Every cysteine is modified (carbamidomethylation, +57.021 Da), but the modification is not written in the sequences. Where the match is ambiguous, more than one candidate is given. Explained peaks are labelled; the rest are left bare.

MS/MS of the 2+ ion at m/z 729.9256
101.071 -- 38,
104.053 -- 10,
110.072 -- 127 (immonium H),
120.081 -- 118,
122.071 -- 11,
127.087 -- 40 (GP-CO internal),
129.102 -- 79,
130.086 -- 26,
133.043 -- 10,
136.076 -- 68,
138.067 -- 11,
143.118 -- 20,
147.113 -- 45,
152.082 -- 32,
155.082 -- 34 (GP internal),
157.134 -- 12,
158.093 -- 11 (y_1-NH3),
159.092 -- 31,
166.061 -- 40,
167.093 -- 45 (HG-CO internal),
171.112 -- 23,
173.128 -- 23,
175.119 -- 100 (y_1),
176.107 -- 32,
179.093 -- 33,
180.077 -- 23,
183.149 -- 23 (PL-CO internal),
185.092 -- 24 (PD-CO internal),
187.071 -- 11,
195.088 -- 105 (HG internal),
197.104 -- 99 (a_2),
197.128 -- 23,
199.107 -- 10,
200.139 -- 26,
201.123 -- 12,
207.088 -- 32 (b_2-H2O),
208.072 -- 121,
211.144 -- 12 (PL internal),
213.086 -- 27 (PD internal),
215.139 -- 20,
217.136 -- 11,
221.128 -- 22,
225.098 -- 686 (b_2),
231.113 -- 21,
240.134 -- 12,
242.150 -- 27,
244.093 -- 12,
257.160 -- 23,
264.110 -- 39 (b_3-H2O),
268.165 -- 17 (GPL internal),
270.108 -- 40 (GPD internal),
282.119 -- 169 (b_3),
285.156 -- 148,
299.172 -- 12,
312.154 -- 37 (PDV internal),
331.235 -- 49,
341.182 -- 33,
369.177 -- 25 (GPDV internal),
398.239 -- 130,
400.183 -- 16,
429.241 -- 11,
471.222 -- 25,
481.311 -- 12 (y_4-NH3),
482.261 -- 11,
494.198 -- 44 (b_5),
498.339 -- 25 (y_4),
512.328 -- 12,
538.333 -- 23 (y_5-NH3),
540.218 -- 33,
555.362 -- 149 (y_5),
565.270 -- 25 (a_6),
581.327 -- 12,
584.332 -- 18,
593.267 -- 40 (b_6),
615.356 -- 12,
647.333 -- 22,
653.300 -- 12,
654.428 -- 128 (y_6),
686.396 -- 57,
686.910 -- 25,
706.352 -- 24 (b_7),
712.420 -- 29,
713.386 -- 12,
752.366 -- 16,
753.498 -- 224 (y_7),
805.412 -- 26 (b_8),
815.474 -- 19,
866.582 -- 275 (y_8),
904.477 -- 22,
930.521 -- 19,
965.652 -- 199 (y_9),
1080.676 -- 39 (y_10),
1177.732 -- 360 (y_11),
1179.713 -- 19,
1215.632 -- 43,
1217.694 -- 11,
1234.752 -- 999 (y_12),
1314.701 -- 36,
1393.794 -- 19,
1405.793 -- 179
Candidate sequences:
1. SHGPDVIVVGPLLR: 99%
Formula: C66H111N19O18 | Monoisotopic mass: 1457.8354 Da | Precursor error: +0.8 ppm | Share of listed intensity explained: 67% | Cleavages seen: 10 of 13 | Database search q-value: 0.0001 | Organism: Homo sapiens | Stretches of unproven order: S1-H2, P11-L13

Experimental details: The biological source of the sample is Homo sapiens. Recorded for this sample: strain: MCF7; material: whole cell lysate; extract: affinity pull-down on immobilised UNC0965 (biotinylated UNC0638). Cleavage enzyme: trypsin. The measurements were made on Q Exactive. The peak lists were processed by MaxQuant, which moves fragments of known charge to their 1+ m/z.